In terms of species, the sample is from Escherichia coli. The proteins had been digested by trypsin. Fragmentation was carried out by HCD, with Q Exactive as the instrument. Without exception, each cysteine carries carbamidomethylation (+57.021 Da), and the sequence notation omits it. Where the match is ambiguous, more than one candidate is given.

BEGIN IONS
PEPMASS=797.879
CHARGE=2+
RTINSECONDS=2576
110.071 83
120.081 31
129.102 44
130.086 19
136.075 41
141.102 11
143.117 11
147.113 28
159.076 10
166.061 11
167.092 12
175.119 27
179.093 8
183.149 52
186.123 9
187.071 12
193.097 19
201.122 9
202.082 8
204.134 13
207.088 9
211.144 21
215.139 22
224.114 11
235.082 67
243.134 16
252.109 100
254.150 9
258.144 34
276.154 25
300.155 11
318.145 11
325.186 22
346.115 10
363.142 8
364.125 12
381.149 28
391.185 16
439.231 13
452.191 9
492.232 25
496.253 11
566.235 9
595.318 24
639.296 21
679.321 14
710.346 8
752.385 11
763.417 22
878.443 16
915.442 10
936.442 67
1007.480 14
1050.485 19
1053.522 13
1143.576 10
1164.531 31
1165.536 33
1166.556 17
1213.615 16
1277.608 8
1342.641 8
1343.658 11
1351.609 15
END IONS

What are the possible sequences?
* GYPINNPEDVAYSR (99%)

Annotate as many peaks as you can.
175.119 -> y1 +R, 496.253 -> y4 +AYS, 595.318 -> y5 +V, 710.346 -> y6 +D, 936.442 -> y8 +PE, 1050.485 -> y9 +N, 1164.531 -> y10 +N, 1277.608 -> y11 +I, 318.145 -> b3 +GYP, 679.321 -> y12-NH3^2, 193.097 -> a2, 325.186 -> internal PIN, 439.231 -> internal PINN, 136.075 -> Imm-Y, 1165.536 -> y10+i
Apparently also in the isolation window: NHEAGGIYLFTDEK, charge 2, m/z 797.38; its peaks: 147.113 -> y1, 252.109 -> b2, 276.154 -> y2, 381.149 -> b3, 391.185 -> y3, 452.191 -> b4, 492.232 -> y4, 566.235 -> b6, 639.296 -> y5, 752.385 -> y6, 915.442 -> y7, 1213.615 -> y11